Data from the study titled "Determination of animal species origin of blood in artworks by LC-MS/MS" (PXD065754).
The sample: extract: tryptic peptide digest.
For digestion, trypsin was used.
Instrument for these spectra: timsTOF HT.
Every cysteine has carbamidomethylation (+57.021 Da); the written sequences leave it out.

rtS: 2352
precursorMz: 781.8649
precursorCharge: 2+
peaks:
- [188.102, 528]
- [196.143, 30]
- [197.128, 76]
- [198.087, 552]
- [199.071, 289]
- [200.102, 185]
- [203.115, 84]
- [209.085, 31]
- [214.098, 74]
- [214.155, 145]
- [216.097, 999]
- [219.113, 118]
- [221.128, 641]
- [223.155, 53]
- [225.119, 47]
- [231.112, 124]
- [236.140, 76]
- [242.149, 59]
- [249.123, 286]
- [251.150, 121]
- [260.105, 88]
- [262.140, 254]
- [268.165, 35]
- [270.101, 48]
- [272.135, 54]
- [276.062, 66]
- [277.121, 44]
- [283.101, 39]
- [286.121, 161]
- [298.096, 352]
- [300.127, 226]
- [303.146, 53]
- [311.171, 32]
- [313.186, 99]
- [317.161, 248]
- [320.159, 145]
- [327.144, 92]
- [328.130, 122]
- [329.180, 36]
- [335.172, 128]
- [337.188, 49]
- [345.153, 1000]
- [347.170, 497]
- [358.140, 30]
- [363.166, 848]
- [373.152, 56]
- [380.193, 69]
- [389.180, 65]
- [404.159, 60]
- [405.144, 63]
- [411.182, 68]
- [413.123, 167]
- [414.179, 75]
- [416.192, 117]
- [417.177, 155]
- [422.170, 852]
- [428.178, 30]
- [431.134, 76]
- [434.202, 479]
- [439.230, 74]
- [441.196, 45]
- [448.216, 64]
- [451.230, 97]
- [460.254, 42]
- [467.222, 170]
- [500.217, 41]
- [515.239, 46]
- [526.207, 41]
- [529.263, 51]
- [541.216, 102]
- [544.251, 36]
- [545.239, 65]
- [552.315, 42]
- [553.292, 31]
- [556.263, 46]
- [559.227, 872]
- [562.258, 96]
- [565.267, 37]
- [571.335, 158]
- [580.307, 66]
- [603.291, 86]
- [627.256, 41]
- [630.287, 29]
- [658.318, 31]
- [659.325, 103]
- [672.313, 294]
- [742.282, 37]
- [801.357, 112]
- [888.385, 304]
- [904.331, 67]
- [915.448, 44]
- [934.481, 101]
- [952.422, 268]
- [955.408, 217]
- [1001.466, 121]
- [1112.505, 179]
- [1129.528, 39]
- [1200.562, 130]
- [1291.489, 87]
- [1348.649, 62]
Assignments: 262.14 -> y2 +DK; 422.17 -> y3 +C; 559.23 -> y4 +H; 672.31 -> y5 +L; 801.36 -> y6 +E; 888.39 -> y7 +S; 1001.47 -> y8 +L; 1129.53 -> y9 +Q; 565.27 -> y9²⁺; 1200.56 -> y10 +A; 216.10 -> b2 +NT; 363.17 -> b3 +F; 434.20 -> b4 +A; 562.26 -> b5 +Q; 404.16 -> y3-H2O; 405.14 -> y3-NH3; 541.22 -> y4-H2O; 1112.51 -> y9-NH3; 556.26 -> y9-H2O²⁺; 198.09 -> b2-H2O; 199.07 -> b2-NH3; 345.15 -> b3-H2O; 416.19 -> b4-H2O; 417.18 -> b4-NH3; 544.25 -> b5-H2O; 545.24 -> b5-NH3; 658.32 -> b6-NH3; 188.10 -> a2; 335.17 -> a3; 200.10 -> AQ internal; 214.16 -> QL-CO internal; 219.11 -> FA internal; 221.13 -> TF-CO internal; 223.16 -> LH-CO internal; 231.11 -> TF-H2O internal; 242.15 -> QL internal; 249.12 -> TF internal; 251.15 -> LH internal; 270.10 -> HC-CO internal; 276.06 -> CD internal; 298.10 -> HC internal; 311.17 -> QLS-H2O internal; 313.19 -> AQL internal; 320.16 -> TFA internal; 329.18 -> QLS internal; 347.17 -> FAQ internal; 380.19 -> ELH internal; 411.18 -> LHC internal; 413.12 -> HCD internal; 448.22 -> TFAQ internal; 460.25 -> FAQL internal; 467.22 -> SELH internal; 526.21 -> LHCD internal
Sequence: NTFAQLSELHCDK 0.99
Modified residues: only the fixed ones; Molecular formula: C66H103N19O23S; Precursor error: -2.7 ppm; Explained intensity: 77%; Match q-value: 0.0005; Order not fixed by the main ion series: N1-T2, D12-K13